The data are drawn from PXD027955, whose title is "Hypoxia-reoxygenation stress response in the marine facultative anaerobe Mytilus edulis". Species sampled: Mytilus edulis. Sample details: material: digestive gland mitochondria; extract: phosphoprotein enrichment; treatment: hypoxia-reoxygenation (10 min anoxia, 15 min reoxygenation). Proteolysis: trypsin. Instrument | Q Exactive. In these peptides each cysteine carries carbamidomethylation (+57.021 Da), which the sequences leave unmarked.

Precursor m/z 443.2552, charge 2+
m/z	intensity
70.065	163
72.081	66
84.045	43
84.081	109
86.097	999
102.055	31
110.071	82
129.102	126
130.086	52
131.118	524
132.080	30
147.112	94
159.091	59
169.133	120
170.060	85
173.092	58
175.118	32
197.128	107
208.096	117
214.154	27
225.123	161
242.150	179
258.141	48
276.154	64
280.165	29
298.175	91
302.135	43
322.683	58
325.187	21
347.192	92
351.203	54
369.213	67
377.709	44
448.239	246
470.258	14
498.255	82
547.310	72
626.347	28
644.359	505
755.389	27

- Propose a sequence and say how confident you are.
  LQPVTAEK (confidence 0.99)

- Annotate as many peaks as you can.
  y1 at 147.112 | y2 at 276.154 | y3 at 347.192 | y4 at 448.239 | y5 at 547.310 | y6 at 644.359 | y6++ at 322.683 | b2 at 242.150 | y1-H2O at 129.102 | y1-NH3 at 130.086 | y2-H2O at 258.141 | y6-H2O at 626.347 | y7-NH3 at 755.389 | y7-H2O++ at 377.709 | b2-NH3 at 225.123 | a2 at 214.154 | internal PV-CO at 169.133 | internal TA at 173.092 | internal PV at 197.128 | internal PVT-H2O at 280.165 | internal PVT at 298.175 | internal TAE at 302.135 | internal QPV at 325.187 | internal PVTA at 369.213 | internal PVTAE at 498.255 | Imm-P at 70.065 | Imm-V at 72.081 | Imm-E-H2O at 84.045 | Imm-K-NH3 at 84.081 | Imm-L/I at 86.097 | Imm-E at 102.055

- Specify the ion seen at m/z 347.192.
  The ion y3 gives the peak at m/z 347.192; it corresponds to the last 3 residues (AEK), charge 1+.